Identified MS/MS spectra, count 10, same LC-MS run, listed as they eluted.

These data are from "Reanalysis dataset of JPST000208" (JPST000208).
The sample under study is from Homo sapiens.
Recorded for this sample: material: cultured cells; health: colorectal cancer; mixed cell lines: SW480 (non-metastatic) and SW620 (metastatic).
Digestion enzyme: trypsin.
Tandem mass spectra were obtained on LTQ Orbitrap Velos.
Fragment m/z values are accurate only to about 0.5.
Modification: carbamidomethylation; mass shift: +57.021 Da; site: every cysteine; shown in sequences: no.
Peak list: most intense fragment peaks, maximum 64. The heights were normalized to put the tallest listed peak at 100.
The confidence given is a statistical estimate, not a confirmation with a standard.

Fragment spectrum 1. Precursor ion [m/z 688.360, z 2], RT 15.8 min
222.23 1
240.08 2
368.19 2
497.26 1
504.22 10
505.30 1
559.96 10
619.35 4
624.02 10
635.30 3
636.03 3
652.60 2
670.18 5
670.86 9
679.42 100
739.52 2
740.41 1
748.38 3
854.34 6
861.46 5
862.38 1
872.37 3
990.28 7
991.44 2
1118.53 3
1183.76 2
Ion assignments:
504.22	y4
619.35	y5
748.38	y6
861.46	y7
990.28	y8
1118.53	y9
559.96	y9^2
624.02	y10^2
872.37	b7
240.08	b2-H2O
368.19	b3-H2O
497.26	b4-H2O
739.52	b6-H2O
854.34	b7-H2O
1183.76	b10-H2O
679.42	parent-H2O^2
505.30	y4 isotope
862.38	y7 isotope
991.44	y8 isotope
Peptide matches: {"EKKELEDSLER": "99%"}
Molecular formula: C57H98N16O23; Bond coverage: 7 of 10; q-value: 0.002; Protein match: Huntingtin-interacting protein 1 (HIP1, O00291); Organism: Homo sapiens

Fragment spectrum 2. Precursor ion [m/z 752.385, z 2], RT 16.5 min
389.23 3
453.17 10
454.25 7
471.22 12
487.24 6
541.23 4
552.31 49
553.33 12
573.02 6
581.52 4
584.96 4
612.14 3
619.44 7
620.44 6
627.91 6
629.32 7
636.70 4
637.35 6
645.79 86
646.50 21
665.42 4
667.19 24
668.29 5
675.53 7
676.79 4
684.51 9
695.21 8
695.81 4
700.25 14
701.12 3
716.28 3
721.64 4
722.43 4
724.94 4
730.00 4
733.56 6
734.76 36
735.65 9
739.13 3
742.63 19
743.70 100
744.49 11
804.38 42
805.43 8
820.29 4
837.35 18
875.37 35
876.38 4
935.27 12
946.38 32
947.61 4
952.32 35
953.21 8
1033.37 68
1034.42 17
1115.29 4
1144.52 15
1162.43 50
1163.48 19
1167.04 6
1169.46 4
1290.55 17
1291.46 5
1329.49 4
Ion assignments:
389.23	y3
552.31	y4
667.19	y5
804.38	y6
875.37	y7
946.38	y8
1033.37	y9
1162.43	y10
1290.55	y11
645.79	y11^2
471.22	b4
629.32	b6
700.25	b7
837.35	b8
952.32	b9
1115.29	b10
1329.49	b12
1144.52	y10-H2O
453.17	b4-H2O
541.23	b5-NH3
612.14	b6-NH3
820.29	b8-NH3
935.27	b9-NH3
743.70	parent-H2O^2
553.33	y4 isotope
668.29	y5 isotope
701.12	b7 isotope
805.43	y6 isotope
876.38	y7 isotope
953.21	b9 isotope
1034.42	y9 isotope
1163.48	y10 isotope
1291.46	y11 isotope
Peptide matches: {"NVKESAAHDYTLR": "99%"}
Molecular formula: C64H102N20O22; Bond coverage: 10 of 12; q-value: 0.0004; Protein match: Tyrosine-protein phosphatase non-receptor type 11 (PTPN11, Q06124); Organism: Homo sapiens

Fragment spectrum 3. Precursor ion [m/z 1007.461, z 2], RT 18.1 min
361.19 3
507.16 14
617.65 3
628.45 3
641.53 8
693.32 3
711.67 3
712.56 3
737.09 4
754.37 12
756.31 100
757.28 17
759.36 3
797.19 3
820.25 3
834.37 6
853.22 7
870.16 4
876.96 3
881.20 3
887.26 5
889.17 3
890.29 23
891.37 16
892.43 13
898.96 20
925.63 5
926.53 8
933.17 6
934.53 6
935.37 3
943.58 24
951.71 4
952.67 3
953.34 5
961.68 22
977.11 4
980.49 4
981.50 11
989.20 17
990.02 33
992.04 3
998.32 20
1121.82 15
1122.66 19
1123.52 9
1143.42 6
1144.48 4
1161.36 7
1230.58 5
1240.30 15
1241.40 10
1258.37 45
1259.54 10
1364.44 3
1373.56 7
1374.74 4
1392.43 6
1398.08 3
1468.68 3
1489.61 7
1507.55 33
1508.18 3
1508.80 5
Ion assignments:
507.16	y4
693.32	y6
1258.37	y10
1373.56	y11
756.31	b6
870.16	b7
1161.36	b9
1392.43	b11
1507.55	b12
754.37	b12^2
898.96	b14^2
1240.30	y10-H2O
980.49	b8-H2O
981.50	b8-NH3
1143.42	b9-H2O
1489.61	b12-H2O
757.28	b6 isotope
1241.40	y10-H2O isotope
1259.54	y10 isotope
1374.74	y11 isotope
Peptide matches: {"LLREEDNKYCADCEAK": "99%"}
Molecular formula: C82H132N24O31S2; Bond coverage: 8 of 15; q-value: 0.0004; Protein match: Stromal membrane-associated protein 1 (SMAP1, Q8IYB5); Organism: Homo sapiens

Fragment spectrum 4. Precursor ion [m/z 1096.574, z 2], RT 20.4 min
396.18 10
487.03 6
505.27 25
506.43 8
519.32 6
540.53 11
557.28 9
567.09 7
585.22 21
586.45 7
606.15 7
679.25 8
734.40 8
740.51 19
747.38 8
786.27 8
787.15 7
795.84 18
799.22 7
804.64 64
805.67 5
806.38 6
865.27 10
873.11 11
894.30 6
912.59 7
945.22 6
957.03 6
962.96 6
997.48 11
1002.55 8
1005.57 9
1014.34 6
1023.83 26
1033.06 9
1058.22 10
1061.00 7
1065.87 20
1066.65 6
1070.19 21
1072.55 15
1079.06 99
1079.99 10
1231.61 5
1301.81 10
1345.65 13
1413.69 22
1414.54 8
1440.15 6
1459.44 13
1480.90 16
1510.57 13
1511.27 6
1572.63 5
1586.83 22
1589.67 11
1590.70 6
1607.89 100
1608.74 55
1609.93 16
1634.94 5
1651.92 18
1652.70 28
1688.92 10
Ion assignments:
505.27	y5
606.15	y6
734.40	y7
1413.69	y14
1607.89	y16
804.64	y16^2
873.11	y17^2
585.22	b6
1231.61	b13
1586.83	b16
1072.55	y10-NH3
567.09	b6-H2O
557.28	a6
506.43	y5 isotope
1414.54	y14 isotope
1608.74	y16 isotope
Peptide matches: {"SSTATHPPGPAVQLNKTPSSSK": "90%"}
Molecular formula: C93H154N28O33; Bond coverage: 7 of 21; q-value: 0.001; Protein match: Ribosomal RNA processing protein 1 homolog B (RRP1B, Q14684); Organism: Homo sapiens

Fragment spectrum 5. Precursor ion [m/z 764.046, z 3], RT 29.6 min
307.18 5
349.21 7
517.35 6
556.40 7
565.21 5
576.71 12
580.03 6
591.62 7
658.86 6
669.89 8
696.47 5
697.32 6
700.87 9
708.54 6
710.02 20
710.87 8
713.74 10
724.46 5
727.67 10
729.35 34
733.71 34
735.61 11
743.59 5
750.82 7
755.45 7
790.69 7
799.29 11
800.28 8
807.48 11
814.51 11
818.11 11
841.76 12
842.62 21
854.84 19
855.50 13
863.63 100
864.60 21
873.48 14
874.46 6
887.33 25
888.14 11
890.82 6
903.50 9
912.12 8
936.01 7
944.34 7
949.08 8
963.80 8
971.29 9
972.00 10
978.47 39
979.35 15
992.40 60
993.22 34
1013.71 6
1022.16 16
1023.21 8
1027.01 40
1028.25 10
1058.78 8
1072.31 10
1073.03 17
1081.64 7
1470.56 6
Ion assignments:
307.18	y2
517.35	y4
873.48	y7
1470.56	y13
863.63	y15^2
972.00	y17^2
1022.16	y18^2
349.21	b3
565.21	b5
807.48	b15^2
887.33	b16^2
936.01	b17^2
992.40	b18^2
855.50	y7-H2O
912.12	y16-H2O^2
874.46	y7 isotope
Peptide matches: {"SCTTDVRPISGSRPVCPLCK": "99%"}
Molecular formula: C93H160N30O31S3; Bond coverage: 9 of 19; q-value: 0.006; Protein match: Tripartite motif-containing protein 26 (TRIM26, Q12899); Organism: Homo sapiens

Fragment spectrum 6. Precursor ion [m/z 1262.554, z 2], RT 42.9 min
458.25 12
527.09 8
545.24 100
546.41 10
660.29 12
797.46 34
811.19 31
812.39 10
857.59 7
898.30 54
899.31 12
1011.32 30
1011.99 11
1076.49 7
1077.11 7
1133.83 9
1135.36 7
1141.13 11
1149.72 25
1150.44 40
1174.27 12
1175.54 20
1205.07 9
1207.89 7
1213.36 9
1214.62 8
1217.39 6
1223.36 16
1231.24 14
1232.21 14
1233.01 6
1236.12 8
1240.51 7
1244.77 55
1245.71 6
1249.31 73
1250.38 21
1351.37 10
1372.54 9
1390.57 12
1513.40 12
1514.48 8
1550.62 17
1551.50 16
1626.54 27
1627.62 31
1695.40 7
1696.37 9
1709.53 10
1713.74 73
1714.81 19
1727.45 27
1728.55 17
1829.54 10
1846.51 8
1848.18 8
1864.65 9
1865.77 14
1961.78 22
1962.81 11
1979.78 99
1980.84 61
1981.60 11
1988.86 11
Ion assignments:
458.25	y4
545.24	y5
660.29	y6
797.46	y7
898.30	y8
1011.32	y9
1174.27	y10
1390.57	y12
1550.62	y13
1713.74	y14
857.59	y14^2
1988.86	y16
1076.49	y17^2
1150.44	y18^2
811.19	b6
1249.31	b9
1513.40	b11
1626.54	b12
1727.45	b13
1864.65	b14
1979.78	b15
1175.54	b19^2
527.09	y5-H2O
1372.54	y12-H2O
1695.40	y14-H2O
1205.07	y19-H2O^2
1231.24	b9-H2O
1709.53	b13-H2O
1846.51	b14-H2O
1961.78	b15-H2O
546.41	y5 isotope
899.31	y8 isotope
1250.38	b9 isotope
1514.48	b11 isotope
1551.50	y13 isotope
1627.62	b12 isotope
1714.81	y14 isotope
1728.55	b13 isotope
1962.81	b15-H2O isotope
1980.84	b15 isotope
Peptide matches: {"PKFYCDYCDTYLTHDSPSVR": "99%"}
Molecular formula: C111H158N28O36S2; Bond coverage: 15 of 19; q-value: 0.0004; Protein match: U1 small nuclear ribonucleoprotein C (SNRPC, P09234); Organism: Homo sapiens

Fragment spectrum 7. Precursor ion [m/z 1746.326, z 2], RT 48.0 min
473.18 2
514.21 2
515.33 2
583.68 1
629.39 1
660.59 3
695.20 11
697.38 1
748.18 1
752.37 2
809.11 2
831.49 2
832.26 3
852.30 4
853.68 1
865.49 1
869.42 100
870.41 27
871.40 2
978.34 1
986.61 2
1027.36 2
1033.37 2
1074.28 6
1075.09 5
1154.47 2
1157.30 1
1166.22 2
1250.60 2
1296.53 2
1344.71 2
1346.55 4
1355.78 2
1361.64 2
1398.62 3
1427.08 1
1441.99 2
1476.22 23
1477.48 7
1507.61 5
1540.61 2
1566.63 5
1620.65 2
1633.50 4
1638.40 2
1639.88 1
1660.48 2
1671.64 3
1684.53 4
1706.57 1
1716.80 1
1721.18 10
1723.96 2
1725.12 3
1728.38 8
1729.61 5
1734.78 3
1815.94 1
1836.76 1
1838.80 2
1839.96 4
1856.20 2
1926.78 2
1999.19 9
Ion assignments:
514.21	y4
869.42	y8
831.49	b7
1074.28	b9
1361.64	b11
1476.22	b12
852.30	y8-NH3
1734.78	y17-NH3
870.41	y8 isotope
1075.09	b9 isotope
Peptide matches: {"LNVFKNDQDTWDYTNPNLSGQGDPGSNPNKR": "90%"}
Molecular formula: C149H223N45O53; Bond coverage: 6 of 30; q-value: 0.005; Protein match: Heterogeneous nuclear ribonucleoprotein L (HNRNPL, P14866); Organism: Homo sapiens

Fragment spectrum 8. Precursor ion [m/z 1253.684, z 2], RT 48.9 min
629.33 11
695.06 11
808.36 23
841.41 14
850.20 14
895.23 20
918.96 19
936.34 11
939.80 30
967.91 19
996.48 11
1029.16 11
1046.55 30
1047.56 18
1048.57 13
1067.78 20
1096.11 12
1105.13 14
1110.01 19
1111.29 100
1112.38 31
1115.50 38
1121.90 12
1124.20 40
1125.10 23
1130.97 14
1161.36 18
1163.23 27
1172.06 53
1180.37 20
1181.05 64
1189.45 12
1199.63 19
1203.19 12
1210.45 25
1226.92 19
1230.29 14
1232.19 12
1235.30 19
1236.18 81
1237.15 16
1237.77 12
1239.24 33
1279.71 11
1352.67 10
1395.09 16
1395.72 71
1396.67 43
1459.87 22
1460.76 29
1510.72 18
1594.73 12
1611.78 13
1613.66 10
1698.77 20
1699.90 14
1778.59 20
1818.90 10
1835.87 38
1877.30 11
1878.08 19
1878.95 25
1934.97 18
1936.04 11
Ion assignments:
629.33	y5
841.41	y7
1210.45	y11
1395.72	y13
1510.72	y14
1611.78	y15
1698.77	y16
1835.87	y17
1934.97	y18
967.91	y18^2
1161.36	y21^2
808.36	b7
895.23	b8
996.48	b9
1111.29	b10
1239.24	b11
1778.59	b17
1124.20	b21^2
1594.73	b15 or y15-NH3
1112.38	b10 isotope
1396.67	y13 isotope
1699.90	y16 isotope
1936.04	y18 isotope
Peptide matches: {"IANCIVHSTDKGPNSALVQQLIK": "99%"}
Molecular formula: C108H184N32O34S; Bond coverage: 13 of 22; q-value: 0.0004; Protein match: Serine/threonine-protein phosphatase 6 regulatory subunit 3 (PPP6R3, Q5H9R7); Organism: Homo sapiens

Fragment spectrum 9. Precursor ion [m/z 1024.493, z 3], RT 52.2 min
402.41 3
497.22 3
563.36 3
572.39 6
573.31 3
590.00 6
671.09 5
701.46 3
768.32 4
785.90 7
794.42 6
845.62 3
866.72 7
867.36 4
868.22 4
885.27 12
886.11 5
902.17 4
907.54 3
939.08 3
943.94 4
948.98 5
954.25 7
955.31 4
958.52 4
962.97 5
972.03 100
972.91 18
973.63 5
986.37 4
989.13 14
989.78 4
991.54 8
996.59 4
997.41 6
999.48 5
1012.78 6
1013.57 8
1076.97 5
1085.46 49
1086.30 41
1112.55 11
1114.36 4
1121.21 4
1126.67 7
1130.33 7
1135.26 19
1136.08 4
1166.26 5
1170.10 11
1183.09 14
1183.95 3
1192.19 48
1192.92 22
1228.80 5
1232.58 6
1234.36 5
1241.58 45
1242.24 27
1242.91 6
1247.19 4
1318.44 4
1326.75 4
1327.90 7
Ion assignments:
972.03	y21^2
1085.46	y23^2
1135.26	y24^2
1192.19	y25^2
1241.58	y26^2
1326.75	y28^2
1183.09	y25-H2O^2
1112.55	b11-NH3
885.27	b9-NH3 or y28^3
Peptide matches: {"GSDCGIVNVNIPTSGAEIGGAFGGEKHTGGGR": "90%"}
Molecular formula: C127H203N41O46S; Bond coverage: 6 of 31; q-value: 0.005; Protein match: Alpha-aminoadipic semialdehyde dehydrogenase (ALDH7A1, P49419); Organism: Homo sapiens

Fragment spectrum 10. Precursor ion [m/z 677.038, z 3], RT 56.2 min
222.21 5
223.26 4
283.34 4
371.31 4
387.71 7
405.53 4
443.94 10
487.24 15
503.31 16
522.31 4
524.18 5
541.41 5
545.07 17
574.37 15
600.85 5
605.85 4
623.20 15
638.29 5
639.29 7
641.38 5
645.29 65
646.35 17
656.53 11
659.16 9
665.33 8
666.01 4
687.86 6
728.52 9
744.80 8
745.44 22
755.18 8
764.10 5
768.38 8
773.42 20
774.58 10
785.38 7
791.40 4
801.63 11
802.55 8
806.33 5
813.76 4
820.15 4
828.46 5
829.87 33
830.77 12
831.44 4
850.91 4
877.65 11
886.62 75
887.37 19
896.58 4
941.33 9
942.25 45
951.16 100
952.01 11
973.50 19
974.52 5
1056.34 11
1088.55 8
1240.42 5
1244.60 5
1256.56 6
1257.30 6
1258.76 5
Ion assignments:
503.31	y4
574.37	y5
645.29	y6
773.42	y7
443.94	y8^2
973.50	y9
487.24	y9^2
1088.55	y10
545.07	y10^2
1244.60	y12
623.20	y12^2
744.80	y14^2
801.63	y15^2
829.87	y16^2
951.16	y18^2
371.31	b3
541.41	b5
656.53	b6
785.38	b7
941.33	b9
1056.34	b10
1256.56	b12
728.52	b14^2
764.10	b15^2
877.65	y17-H2O^2
942.25	y18-H2O^2
524.18	b5-NH3
638.29	b6-H2O
639.29	b6-NH3
768.38	b7-NH3
886.62	y8 or y17^2
646.35	y6 isotope
774.58	y7 isotope
974.52	y9 isotope
Peptide matches: {"KELGLDEGVDSLKAAIQSR": "99%"}
Molecular formula: C86H149N25O31; Bond coverage: 13 of 18; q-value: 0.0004; Protein match: DnaJ homolog subfamily C member 9 (DNAJC9, Q8WXX5); Organism: Homo sapiens